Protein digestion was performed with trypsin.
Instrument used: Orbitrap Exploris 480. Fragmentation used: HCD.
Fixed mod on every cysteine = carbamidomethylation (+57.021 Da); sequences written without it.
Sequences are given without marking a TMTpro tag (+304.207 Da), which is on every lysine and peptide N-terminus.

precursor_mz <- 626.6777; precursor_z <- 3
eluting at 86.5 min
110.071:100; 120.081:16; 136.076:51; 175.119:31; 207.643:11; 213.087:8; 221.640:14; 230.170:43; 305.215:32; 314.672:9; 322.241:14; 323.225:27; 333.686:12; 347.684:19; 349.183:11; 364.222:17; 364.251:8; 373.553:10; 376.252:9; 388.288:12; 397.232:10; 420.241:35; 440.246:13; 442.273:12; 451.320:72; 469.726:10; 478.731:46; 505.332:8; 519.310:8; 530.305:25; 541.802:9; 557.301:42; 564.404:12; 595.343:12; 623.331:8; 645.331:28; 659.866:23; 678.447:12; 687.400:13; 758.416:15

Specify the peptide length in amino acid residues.
The peptide has 10 residues.

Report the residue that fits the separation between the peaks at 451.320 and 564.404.
For a gap of 113.084, the match is leucine or isoleucine (L/I), with residue mass 113.084.

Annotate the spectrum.
y1 = 451.320 | y2 = 564.404 | y3 = 678.447 | b1 = 420.241 | b2 = 557.301 | b3²⁺ = 347.684 | b5²⁺ = 478.731 | b5-H2O²⁺ = 469.726 | immonium H = 110.071 | immonium F = 120.081 | intact tag = 305.215

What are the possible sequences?
DHHFDMINIK
Confidence: firm

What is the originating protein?
NADH dehydrogenase [ubiquinone] 1 alpha subcomplex assembly factor 4 (NDUFAF4, Q9P032), residues 98 to 107.

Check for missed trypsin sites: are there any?
None present.

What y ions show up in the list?
y1, y2 and y3.